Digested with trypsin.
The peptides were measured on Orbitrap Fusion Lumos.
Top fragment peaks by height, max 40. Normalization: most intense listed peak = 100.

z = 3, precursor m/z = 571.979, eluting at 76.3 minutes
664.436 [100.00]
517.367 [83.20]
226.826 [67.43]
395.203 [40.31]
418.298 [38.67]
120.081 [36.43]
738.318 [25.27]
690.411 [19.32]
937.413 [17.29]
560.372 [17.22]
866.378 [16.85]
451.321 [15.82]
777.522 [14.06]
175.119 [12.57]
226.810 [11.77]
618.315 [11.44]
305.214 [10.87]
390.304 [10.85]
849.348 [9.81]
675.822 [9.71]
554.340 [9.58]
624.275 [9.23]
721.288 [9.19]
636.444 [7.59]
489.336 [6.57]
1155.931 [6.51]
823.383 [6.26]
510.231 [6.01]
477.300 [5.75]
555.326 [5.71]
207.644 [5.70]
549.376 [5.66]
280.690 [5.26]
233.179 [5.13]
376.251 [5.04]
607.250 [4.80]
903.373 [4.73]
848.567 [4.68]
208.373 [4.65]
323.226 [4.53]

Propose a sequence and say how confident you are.
(+304.21)-LVFLAQNNDGYR
Assignment confidence: 99%
Alternatives: none found

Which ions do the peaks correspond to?
immonium F 120.081 | y1 175.119 | tag ion 305.214 | a1 390.304 | y3 395.203 | b1 418.298 | y4 510.231 | b2 517.367 | y5-NH3 607.250 | y5 624.275 | a3 636.444 | b3 664.436 | y6-NH3 721.288 | y6 738.318 | b4 777.522 | y7-NH3 849.348 | y7 866.378 | y8 937.413